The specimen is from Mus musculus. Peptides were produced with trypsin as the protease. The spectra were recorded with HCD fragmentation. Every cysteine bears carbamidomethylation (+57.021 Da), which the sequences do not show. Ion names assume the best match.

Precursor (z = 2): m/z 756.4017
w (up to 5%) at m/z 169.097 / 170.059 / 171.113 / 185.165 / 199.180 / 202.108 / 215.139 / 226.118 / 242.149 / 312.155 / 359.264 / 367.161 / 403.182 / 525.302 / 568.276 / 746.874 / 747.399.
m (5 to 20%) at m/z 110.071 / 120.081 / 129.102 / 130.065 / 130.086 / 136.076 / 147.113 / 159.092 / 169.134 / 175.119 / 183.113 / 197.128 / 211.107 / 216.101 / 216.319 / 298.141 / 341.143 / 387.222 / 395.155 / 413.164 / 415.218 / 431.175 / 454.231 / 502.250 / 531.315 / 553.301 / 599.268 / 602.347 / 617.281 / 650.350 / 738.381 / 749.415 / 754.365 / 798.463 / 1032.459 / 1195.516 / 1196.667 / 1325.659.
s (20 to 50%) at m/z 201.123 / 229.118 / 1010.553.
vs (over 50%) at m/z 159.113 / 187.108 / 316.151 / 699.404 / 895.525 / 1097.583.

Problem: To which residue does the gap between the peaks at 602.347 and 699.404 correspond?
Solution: The peaks are 97.057 apart, matching proline (P) with residue mass 97.053.

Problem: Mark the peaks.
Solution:
147.113	y1
359.264	y3
531.315	y5
602.347	y6
699.404	y7
895.525	y9
1010.553	y10
1097.583	y11
187.108	b2
316.151	b3
415.218	b4
502.250	b5
617.281	b6
129.102	y1-H2O
130.086	y1-NH3
169.097	b2-H2O
298.141	b3-H2O
599.268	b6-H2O
159.113	a2
387.222	a4
747.399	p-H2O++
169.134	int PV-CO
197.128	int PV
201.123	int VE-CO
211.107	int VE-H2O
226.118	int PAG
229.118	int VE
312.155	int DPV
341.143	int PAGD
431.175	int EVSD
454.231	int PAGDL
553.301	int PAGDLV

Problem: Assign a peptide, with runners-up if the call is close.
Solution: SVEVSDPVPAGDLVK
Certainty: high

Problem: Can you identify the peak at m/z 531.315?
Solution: m/z 531.315: y5, the last 5 residues (GDLVK), charge 1+.

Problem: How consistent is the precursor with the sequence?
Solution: Calculated m/z 756.4012 implies an error of +0.6 ppm.

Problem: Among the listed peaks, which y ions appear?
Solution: y1, y3, y5, y6, y7, y9, y10 and y11.

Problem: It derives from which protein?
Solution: Protein-glutamine gamma-glutamyltransferase 2 (Tgm2, P21981), residues 634 to 648.